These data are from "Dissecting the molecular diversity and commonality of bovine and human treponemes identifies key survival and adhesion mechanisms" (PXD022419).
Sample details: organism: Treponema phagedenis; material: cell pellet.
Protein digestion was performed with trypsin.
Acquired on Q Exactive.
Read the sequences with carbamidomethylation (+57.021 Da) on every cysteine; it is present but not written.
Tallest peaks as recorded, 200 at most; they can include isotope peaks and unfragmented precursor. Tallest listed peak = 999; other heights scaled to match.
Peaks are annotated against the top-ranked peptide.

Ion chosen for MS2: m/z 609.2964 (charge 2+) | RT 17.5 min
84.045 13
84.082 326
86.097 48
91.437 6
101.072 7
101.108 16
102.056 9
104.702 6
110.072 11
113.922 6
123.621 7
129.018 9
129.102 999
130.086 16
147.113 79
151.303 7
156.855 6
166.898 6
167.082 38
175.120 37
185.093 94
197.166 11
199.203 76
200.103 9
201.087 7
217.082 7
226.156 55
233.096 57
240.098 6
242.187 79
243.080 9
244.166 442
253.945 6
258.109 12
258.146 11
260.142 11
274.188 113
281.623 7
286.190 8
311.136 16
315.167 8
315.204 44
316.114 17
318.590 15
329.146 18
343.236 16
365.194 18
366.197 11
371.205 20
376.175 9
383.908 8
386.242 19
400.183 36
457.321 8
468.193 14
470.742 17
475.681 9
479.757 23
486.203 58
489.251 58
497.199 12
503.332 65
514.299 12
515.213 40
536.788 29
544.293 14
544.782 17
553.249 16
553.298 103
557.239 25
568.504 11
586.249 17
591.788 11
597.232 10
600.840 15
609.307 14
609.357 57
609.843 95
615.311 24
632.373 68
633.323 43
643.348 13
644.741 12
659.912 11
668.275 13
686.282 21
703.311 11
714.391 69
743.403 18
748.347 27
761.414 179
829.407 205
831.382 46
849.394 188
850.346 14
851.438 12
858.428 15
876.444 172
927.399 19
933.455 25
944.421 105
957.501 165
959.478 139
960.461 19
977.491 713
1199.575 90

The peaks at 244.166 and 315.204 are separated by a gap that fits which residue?
The difference is 71.038, which corresponds to alanine (A), residue mass 71.037.

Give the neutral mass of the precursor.
Applying (m/z − 1.00728) × 2 yields 1216.578 Da.

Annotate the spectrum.
129.102 -> y(1)-H2O, 244.166 -> y(2), 84.082 -> Imm-K-NH3, 829.407 -> y(8), 957.501 -> y(9), 147.113 -> y(1), 486.203 -> b(4)-H2O, 233.096 -> a(2), 226.156 -> y(2)-H2O, 315.204 -> y(3), 400.183 -> int AEQA, 557.239 -> b(5)-H2O, 686.282 -> b(6)-H2O, 386.242 -> y(4), 329.146 -> int AEQ, 544.782 -> y(10)++, 316.114 -> int DAE, 470.742 -> y(9)-NH3++, 311.136 -> int AEQ-H2O, 101.108 -> Imm-K, 130.086 -> y(1)-NH3, 643.348 -> y(6), 84.045 -> Imm-E-H2O, 514.299 -> y(5), 102.056 -> a(1), 243.080 -> b(2)-H2O, 315.167 -> int KDA, 101.072 -> Imm-Q

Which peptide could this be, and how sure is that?
  EMKDAEQAAPK (high)